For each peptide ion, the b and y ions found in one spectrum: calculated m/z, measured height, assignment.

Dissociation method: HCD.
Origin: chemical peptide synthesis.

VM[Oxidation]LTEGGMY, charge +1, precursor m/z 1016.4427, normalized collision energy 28
182.081 / 5 y1
247.111 / 100 b2
313.122 / 9 y2
360.195 / 59 b3
370.143 / 3 y3
427.165 / 10 y4
461.243 / 43 b4
556.207 / 17 y5
590.285 / 25 b5
647.307 / 11 b6
657.255 / 32 y6
704.328 / 30 b7
770.339 / 30 y7
835.369 / 33 b8
917.374 / 5 y8

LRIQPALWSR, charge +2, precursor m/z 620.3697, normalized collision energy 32
175.119 / 59 y1
262.151 / 11 y2
270.192 / 34 b2
304.698 / 4 b5++
340.216 / 5 b6++
365.206 / 4 y6++
383.277 / 14 b3
396.758 / 4 b7++
448.230 / 12 y3
489.798 / 4 b8++
511.335 / 25 b4
533.314 / 3 b9++
561.314 / 6 y4
563.828 / 12 y9++
632.352 / 6 y5
679.425 / 20 b6
729.404 / 100 y6
792.509 / 53 b7
857.463 / 31 y7
970.547 / 63 y8
978.588 / 22 b8
1065.620 / 21 b9

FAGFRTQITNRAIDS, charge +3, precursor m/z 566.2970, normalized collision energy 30
106.050 / 5 y1
219.113 / 18 b2
221.077 / 5 y2
276.134 / 2 b3
388.698 / 1 y7++
404.709 / 1 b7++
461.251 / 1 b8++
511.775 / 1 b9++
561.299 / 1 y5
637.844 / 2 y11++
646.847 / 1 b11++
675.342 / 3 y6
680.352 / 1 b6
682.365 / 2 b12++
711.378 / 4 y12++
738.907 / 4 b13++
739.889 / 100 y13++
775.408 / 53 y14++
796.421 / 6 b14++
808.410 / 3 b7
889.474 / 2 y8
921.494 / 1 b8
1118.580 / 1 y10

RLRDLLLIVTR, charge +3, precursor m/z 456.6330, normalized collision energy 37
175.119 / 100 y1
213.650 / 9 b3++
271.164 / 57 b4++
327.706 / 9 b5++
375.235 / 27 y3
384.248 / 16 b6++
440.790 / 38 b7++
488.319 / 44 y4
497.332 / 22 b8++
546.866 / 12 b9++
601.403 / 32 y5
606.395 / 6 y10++
827.571 / 16 y7

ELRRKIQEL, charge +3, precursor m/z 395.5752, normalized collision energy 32
132.102 / 55 y1
243.134 / 25 b2
278.172 / 7 b4++
342.219 / 25 b5++
398.761 / 21 b6++
462.791 / 100 b7++
471.796 / 13 y7++
527.312 / 67 b8++
555.336 / 9 b4

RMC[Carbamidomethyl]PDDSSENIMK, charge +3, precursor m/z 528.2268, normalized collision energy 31
147.113 / 30 y1
224.593 / 8 b3++
278.153 / 21 y2
288.149 / 18 b2
330.633 / 4 b5++
361.181 / 3 y6++
391.237 / 4 y3
448.180 / 100 b3
505.280 / 18 y4
568.250 / 5 y10++
634.323 / 23 y5
660.259 / 23 b5
721.355 / 38 y6
775.286 / 30 b6
808.387 / 24 y7
862.318 / 3 b7
923.414 / 15 y8
1038.441 / 4 y9
1192.436 / 4 b10